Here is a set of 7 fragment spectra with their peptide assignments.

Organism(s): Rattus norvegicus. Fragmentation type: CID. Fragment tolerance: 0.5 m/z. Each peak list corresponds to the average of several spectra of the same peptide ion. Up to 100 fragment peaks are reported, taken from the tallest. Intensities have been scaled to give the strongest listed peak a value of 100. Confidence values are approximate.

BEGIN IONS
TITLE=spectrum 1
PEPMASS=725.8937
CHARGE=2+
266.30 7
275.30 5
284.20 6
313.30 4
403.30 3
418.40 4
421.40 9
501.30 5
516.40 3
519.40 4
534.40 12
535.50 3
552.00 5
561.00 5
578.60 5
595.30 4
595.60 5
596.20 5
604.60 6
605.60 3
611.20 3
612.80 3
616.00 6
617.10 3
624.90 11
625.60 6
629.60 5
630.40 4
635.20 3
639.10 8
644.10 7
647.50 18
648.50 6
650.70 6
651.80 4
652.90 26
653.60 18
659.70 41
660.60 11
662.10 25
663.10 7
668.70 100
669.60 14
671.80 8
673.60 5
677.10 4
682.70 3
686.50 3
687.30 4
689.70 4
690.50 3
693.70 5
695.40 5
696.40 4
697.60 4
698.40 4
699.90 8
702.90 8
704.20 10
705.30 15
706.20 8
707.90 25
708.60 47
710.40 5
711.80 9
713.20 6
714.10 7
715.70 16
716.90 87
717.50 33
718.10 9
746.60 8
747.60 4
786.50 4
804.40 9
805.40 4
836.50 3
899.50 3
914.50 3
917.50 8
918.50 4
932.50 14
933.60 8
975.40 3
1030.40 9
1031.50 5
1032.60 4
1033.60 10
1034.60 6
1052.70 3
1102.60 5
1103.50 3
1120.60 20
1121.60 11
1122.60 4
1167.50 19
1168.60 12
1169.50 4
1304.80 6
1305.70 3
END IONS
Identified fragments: 284.20: y2, 421.40: y3, 534.40: y4, 647.50: y5, 746.60: y6, 932.50: y7, 1033.60: y8, 1120.60: y9, 624.90: y10++, 668.70: y11++, 705.30: b6, 804.40: b7, 917.50: b8, 1030.40: b9, 1167.50: b10, 1304.80: b11, 652.90: b11++, 1102.60: y9-H2O, 659.70: y11-H2O++, 501.30: b5-H2O, 687.30: b6-H2O, 786.50: b7-H2O, 899.50: b8-H2O, 716.90: precursor-H2O++, 535.50: y4 isotope, 648.50: y5 isotope, 706.20: b6 isotope, 747.60: y6 isotope, 805.40: b7 isotope, 918.50: b8 isotope, 933.60: y7 isotope, 1031.50: b9 isotope, 1034.60: y8 isotope, 1121.60: y9 isotope, 1168.60: b10 isotope, 1305.70: b11 isotope
Best match: DSKSTWVILHHK
Est. probability: 99%

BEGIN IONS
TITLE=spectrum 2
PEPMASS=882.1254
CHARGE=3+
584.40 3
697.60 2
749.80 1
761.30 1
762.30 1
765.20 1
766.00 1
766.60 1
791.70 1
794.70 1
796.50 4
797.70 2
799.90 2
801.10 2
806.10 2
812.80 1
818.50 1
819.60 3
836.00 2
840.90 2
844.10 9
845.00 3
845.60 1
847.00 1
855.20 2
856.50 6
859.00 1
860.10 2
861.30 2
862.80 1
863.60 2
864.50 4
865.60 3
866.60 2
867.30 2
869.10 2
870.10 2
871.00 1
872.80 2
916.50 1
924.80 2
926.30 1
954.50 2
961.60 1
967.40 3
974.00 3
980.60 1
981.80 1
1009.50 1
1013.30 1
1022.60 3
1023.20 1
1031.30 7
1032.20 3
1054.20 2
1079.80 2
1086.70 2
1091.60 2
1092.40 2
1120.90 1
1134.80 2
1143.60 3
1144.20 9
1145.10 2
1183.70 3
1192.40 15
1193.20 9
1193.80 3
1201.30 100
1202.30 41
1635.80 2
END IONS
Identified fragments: 584.40: y5, 796.50: y7, 1144.20: y20++, 844.10: y22+++, 1031.30: b18++, 1143.60: b20++, 1201.30: b21++, 856.50: b7-H2O, 1192.40: b21-H2O++
Best match: DNKESYHFLSTVVDNVVLPKDPK
Est. probability: 99%

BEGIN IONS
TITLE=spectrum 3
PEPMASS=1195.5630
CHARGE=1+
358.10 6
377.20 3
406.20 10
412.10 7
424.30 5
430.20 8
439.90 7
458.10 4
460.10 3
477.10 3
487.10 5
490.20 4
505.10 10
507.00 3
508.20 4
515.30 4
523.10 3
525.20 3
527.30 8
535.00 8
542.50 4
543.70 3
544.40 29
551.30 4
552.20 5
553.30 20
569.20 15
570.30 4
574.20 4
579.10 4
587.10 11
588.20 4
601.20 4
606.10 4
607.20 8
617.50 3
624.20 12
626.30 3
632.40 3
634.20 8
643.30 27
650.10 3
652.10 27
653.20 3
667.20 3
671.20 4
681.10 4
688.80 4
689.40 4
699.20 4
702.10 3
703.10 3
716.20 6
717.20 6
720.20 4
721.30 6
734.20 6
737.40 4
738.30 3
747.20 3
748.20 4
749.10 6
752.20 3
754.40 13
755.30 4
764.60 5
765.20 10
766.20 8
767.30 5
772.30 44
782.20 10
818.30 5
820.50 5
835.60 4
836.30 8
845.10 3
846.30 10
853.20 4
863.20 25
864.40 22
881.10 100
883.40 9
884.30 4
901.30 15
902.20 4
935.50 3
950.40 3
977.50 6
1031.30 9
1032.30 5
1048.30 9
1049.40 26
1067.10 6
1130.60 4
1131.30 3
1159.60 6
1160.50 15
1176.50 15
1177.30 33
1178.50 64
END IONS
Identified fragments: 430.20: y4, 544.40: y5, 643.30: y6, 772.30: y7, 901.30: y8, 1048.30: y9, 553.30: b4, 652.10: b5, 881.10: b7, 1049.40: b9, 754.40: y7-H2O, 883.40: y8-H2O, 634.20: b5-H2O, 863.20: b7-H2O, 1031.30: b9-H2O, 624.20: a5, 1177.30: precursor-H2O, 1178.50: precursor-NH3, 653.20: b5 isotope, 755.30: y7-H2O isotope, 884.30: y8-H2O isotope, 902.20: y8 isotope, 1032.30: b9-H2O isotope
Best match: FFEEVNDPAK
Est. probability: 99%

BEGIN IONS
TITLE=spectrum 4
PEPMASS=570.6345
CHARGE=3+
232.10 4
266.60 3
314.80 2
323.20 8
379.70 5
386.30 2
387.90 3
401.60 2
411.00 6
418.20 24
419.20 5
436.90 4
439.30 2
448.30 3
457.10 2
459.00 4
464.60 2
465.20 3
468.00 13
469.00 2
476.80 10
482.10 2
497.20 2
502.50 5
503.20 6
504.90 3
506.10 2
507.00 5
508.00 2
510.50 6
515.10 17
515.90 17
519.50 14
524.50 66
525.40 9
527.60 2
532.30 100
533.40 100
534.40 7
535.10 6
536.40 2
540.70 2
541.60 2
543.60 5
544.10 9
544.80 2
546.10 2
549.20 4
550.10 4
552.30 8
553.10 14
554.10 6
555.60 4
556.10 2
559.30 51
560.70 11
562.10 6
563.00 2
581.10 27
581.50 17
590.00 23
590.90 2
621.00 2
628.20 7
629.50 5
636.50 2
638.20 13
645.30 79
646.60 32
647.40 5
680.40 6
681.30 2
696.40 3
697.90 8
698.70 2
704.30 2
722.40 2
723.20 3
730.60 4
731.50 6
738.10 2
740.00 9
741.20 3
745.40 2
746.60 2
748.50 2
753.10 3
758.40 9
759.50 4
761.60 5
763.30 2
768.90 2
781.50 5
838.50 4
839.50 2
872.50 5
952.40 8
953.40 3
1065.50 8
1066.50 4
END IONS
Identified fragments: 232.10: y2, 532.30: y5, 645.30: y6, 758.40: y7, 560.70: y10++, 638.20: y12++, 952.40: b9, 476.80: b9++, 1065.50: b10, 590.00: b11++, 740.00: b14++, 524.50: b10-H2O++, 759.50: y7 isotope, 953.40: b9 isotope, 1066.50: b10 isotope
Best match: EFSAVGTEMIITKAGR
Est. probability: 99%

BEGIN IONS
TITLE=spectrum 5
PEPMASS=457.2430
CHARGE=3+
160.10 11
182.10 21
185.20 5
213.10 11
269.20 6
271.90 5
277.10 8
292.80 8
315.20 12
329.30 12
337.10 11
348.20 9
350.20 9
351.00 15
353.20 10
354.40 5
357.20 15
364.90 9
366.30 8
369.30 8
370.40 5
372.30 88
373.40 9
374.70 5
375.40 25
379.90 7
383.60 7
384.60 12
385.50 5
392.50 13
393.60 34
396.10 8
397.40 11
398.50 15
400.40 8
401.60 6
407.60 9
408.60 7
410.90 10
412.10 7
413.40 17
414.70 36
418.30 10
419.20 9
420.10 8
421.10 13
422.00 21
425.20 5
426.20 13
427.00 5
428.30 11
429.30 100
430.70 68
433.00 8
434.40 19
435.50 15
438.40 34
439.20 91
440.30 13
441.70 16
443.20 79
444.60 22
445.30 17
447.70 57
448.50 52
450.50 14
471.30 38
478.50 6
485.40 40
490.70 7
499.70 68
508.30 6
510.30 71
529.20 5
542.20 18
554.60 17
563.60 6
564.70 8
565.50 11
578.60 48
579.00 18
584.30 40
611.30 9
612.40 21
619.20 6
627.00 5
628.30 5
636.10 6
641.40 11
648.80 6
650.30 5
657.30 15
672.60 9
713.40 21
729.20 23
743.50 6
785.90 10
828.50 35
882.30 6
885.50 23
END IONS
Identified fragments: 357.20: y3, 584.30: y5, 350.20: y6++, 828.50: y7, 414.70: y7++, 885.50: y8, 443.20: y8++, 499.70: y9++, 372.30: b3, 485.40: b4, 542.20: b5, 393.60: b7++, 429.30: b8++, 612.40: b11++, 373.40: b3 isotope
Best match: E[Glu->pyro-Glu]LM[Oxidation]LGEDARLPK
Est. probability: 99%

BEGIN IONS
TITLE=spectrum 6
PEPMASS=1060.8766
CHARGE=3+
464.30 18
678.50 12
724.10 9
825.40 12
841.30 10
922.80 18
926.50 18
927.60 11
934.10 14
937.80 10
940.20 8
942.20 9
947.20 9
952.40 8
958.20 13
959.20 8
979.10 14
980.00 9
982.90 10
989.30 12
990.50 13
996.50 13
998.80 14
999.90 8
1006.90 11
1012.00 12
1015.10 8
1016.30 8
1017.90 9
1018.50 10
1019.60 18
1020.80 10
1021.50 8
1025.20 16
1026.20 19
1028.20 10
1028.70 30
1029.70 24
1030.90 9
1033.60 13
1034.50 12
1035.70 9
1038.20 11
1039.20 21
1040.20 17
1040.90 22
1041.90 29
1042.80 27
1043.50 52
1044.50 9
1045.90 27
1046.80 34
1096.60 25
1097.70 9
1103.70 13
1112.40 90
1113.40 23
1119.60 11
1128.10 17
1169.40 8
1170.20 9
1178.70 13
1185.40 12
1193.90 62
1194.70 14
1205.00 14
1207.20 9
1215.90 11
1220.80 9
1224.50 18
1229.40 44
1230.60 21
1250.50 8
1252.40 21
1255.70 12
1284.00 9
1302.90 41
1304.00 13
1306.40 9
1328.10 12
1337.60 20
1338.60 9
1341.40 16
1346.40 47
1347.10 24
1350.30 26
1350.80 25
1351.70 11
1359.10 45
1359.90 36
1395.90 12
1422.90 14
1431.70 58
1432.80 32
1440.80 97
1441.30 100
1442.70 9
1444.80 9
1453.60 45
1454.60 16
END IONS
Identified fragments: 464.30: y4, 678.50: y6, 825.40: y7, 926.50: y8, 1096.60: y10, 1224.50: y11, 1337.60: y12, 1006.90: y18++, 1112.40: y20++, 1193.90: y21++, 1229.40: y22++, 1346.40: y24++, 1395.90: y25++, 1453.60: y26++, 1169.40: b10, 979.10: b17++, 1043.50: b18++, 1128.10: b20++, 1178.70: b21++, 1252.40: b22++, 1359.10: b24++, 1440.80: b25++, 1021.50: y9-H2O, 940.20: b8-H2O, 1431.70: b25-H2O++, 1302.90: y23++ or b23++, 927.60: y8 isotope, 1097.70: y10 isotope, 1338.60: y12 isotope
Best match: FQDVSFAYPNHPNVQVLQGLTFTLYPGK
Est. probability: 99%

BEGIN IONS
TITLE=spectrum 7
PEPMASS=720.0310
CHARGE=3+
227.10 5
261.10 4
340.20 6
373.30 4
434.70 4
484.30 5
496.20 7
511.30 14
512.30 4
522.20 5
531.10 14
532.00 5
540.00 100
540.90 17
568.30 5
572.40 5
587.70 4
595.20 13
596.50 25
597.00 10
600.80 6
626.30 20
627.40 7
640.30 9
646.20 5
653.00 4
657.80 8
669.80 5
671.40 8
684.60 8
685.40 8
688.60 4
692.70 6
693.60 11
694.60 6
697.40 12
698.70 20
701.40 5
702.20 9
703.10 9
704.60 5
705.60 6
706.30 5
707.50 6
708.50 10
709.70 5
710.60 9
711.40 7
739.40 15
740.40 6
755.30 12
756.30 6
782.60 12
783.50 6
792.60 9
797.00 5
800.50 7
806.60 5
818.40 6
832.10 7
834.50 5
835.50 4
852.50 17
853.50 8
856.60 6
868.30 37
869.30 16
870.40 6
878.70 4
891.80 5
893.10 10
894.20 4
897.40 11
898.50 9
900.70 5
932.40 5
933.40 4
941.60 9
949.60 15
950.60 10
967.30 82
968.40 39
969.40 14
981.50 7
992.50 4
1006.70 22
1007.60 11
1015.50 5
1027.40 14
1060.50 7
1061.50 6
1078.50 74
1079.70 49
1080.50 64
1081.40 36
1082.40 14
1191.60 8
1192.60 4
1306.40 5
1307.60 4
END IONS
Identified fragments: 261.10: y2, 511.30: y4, 626.30: y5, 739.40: y6, 852.50: y7, 981.50: y8, 1078.50: y9, 540.00: y9++, 1191.60: y10, 596.50: y10++, 782.60: y13++, 832.10: y14++, 496.20: b4, 595.20: b5, 755.30: b6, 868.30: b7, 434.70: b7++, 967.30: b8, 1080.50: b9, 710.60: b12++, 893.10: b15++, 949.60: b16++, 1006.70: b17++, 671.40: b17+++, 834.50: y7-H2O, 693.60: y12-H2O++, 512.30: y4 isotope, 627.40: y5 isotope, 740.40: y6 isotope, 756.30: b6 isotope, 853.50: y7 isotope, 869.30: b7 isotope, 968.40: b8 isotope, 1079.70: y9 isotope, 1081.40: b9 isotope, 1192.60: y10 isotope
Best match: C[Pyro-carbamidomethyl]SQHVC[Carbamidomethyl]LVLPELIDHINK
Est. probability: 99%